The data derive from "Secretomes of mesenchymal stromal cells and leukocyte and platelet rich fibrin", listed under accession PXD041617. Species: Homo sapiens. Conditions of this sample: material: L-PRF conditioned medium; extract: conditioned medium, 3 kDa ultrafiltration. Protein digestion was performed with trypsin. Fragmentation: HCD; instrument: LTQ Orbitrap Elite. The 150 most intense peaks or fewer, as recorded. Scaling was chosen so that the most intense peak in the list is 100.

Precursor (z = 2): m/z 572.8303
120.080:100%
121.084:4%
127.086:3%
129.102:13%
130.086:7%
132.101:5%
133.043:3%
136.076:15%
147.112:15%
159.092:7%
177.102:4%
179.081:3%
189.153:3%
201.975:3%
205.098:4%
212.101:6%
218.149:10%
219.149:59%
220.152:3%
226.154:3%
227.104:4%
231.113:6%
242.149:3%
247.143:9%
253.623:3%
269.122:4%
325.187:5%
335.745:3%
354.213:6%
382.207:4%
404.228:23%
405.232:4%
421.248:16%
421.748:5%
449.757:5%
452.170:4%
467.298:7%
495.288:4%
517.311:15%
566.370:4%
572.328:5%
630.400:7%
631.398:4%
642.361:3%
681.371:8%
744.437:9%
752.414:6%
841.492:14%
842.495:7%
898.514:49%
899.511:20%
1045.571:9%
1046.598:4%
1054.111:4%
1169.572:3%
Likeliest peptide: VFGPNLLWAK
Probability: 0.99
Elemental formula: C57H85N13O12; Precursor error: +1.7 ppm; Backbone bonds with an ion: 9 of 9; From protein: Rho GTPase-activating protein 1 (ARHGAP1, Q07960); Species: Homo sapiens; Measured neutral mass: 1143.646 Da
Marked peaks:
| m/z | ion |
|---|---|
| 120.080 | Imm-F |
| 219.149 | a2 |
| 898.514 | y8 |
| 404.228 | y3 |
| 899.511 | y8 iso1 |
| 421.248 | y7++ |
| 517.311 | y4 |
| 147.112 | y1 |
| 841.492 | y7 |
| 129.102 | y1-H2O |
| 218.149 | y2 |
| 744.437 | y6 |
| 1045.571 | y9 |
| 247.143 | b2 |
| 130.086 | y1-NH3 |
| 159.092 | Imm-W |
| 630.400 | y5 |
| 842.495 | y7 iso1 |
| 212.101 | PN internal |
| 325.187 | PNL internal |
| 449.757 | y8++ |
| 421.748 | y7++ iso1 |
| 177.102 | FG-CO internal |
| 382.207 | GPNL internal |
| 121.084 | Imm-F iso1 |
| 405.232 | y3 iso1 |
| 269.122 | GPN internal |
| 205.098 | FG internal |
| 631.398 | y5 iso1 |
| 220.152 | a2 iso1 |